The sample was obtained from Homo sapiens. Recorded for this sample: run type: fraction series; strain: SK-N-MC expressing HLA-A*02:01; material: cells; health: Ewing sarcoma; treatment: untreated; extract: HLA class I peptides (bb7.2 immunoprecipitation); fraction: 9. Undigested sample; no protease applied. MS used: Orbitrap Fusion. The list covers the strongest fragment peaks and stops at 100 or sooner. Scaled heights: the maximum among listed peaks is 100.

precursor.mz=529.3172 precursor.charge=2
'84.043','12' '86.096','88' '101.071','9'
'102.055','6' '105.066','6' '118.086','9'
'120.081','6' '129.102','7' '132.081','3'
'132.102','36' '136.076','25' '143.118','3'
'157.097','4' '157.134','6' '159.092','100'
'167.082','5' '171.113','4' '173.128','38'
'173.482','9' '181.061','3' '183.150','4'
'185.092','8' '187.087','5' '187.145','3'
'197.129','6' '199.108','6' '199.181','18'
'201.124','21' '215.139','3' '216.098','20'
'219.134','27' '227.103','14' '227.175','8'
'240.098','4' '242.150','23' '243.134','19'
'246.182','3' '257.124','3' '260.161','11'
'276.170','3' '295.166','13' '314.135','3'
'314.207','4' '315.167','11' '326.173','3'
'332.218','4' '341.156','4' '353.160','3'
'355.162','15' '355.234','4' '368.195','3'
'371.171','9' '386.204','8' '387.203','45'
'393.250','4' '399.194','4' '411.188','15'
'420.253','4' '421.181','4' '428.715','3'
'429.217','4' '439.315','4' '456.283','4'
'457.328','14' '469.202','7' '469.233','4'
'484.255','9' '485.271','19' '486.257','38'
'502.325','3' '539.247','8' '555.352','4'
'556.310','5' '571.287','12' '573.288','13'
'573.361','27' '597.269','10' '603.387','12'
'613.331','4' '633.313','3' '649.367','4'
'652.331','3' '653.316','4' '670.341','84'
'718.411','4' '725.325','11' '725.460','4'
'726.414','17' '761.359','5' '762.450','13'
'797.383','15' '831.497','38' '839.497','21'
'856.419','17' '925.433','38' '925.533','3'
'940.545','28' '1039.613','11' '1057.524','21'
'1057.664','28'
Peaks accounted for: y1 at 118.086, y2 at 219.134, y3 at 332.218, y5 at 502.325, y6 at 573.361, b2 at 216.098, b3 at 315.167, b4 at 386.204, b5 at 485.271, b6 at 556.310, b7 at 613.331, b8 at 726.414, b9 at 839.497, b10 at 940.545, y2-H2O at 201.124, y3-H2O at 314.207, y6-H2O at 555.352, y8-H2O at 725.460, b4-H2O at 368.195, internal AVA at 242.150, internal AGLL at 355.234, Imm-Q-NH3 at 84.043, Imm-L/I at 86.096, Imm-Q at 101.071
Assignment: SQVAVAGLLTV (confident)
Formula: C47H84N12O15
Precursor mass error: +1.8 ppm
Backbone bonds with an ion: 9 of 10
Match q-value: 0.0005
From protein: 26S proteasome non-ATPase regulatory subunit 2 (PSMD2, Q13200)
Location: 789-799
Protein's organism: Homo sapiens
Measured neutral mass: 1056.620 Da
Stretches of unproven order: S1-Q2
Further peaks fit a co-eluting peptide: SLWPSPEQL (2+), giving y1 at 132.102, y2 at 260.161, b3 at 387.203, b4 at 484.255, y4 at 486.257, b5 at 571.287, y5 at 573.288, y6 at 670.341, b7 at 797.383, y7 at 856.419